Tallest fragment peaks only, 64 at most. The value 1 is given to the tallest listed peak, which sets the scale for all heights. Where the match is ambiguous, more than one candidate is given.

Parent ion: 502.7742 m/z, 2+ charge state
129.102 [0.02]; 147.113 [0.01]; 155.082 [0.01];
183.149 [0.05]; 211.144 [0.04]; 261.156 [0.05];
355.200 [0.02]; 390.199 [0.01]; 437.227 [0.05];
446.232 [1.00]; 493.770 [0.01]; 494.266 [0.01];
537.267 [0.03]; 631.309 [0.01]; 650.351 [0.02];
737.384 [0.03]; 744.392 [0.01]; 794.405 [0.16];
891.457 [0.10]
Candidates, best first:
  LPGSIFENK (prob. 0.99)
Modifications: none
Molecular formula: C46H73N11O14
Precursor mass error: +0.0 ppm
Observed mass: 1003.534 Da
Peak annotations:
129.102 [0.02] "y1-H2O"; 147.113 [0.01] "y1"; 155.082 [0.01] "int. PG";
183.149 [0.05] "a2"; 211.144 [0.04] "b2"; 261.156 [0.05] "y2";
355.200 [0.02] "b4"; 390.199 [0.01] "y3"; 437.227 [0.05] "y8-H2O++";
446.232 [1.00] "y8++"; 493.770 [0.01] "p-H2O++"; 494.266 [0.01] "p-NH3++";
537.267 [0.03] "y4"; 631.309 [0.01] "int. PGSIFE"; 650.351 [0.02] "y5";
737.384 [0.03] "y6"; 744.392 [0.01] "b7"; 794.405 [0.16] "y7";
891.457 [0.10] "y8"

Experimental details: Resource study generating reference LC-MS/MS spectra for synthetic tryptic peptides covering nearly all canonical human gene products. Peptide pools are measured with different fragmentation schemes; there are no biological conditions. The sample: run type: standard. Spectra were acquired by HCD fragmentation. Origin: chemical peptide synthesis.